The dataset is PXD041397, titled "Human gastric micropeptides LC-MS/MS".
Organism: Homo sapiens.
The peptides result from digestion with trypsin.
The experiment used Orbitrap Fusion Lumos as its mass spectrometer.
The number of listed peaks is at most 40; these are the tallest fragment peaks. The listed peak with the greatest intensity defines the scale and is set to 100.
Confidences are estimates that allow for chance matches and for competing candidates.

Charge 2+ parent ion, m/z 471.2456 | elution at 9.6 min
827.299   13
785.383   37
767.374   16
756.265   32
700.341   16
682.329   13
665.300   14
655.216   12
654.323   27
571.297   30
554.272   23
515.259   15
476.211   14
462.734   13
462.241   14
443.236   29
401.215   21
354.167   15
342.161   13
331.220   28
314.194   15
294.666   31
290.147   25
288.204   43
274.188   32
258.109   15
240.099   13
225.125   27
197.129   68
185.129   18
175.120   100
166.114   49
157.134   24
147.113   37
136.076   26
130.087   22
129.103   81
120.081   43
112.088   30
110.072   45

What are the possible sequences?
[Gln->pyro-Glu]-QLEQERR
Confidence: probable, 90%

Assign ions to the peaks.
R-NH3 immonium (112.088), y1 (175.120), a2 (197.129), b2 (225.125), y4++ (294.666), y2-NH3 (314.194), y2 (331.220), b3 (354.167), y3-NH3 (443.236), precursor-H2O++ (462.241), precursor-NH3++ (462.734), y4-NH3 (571.297), y5-NH3 (700.341), b6 (767.374)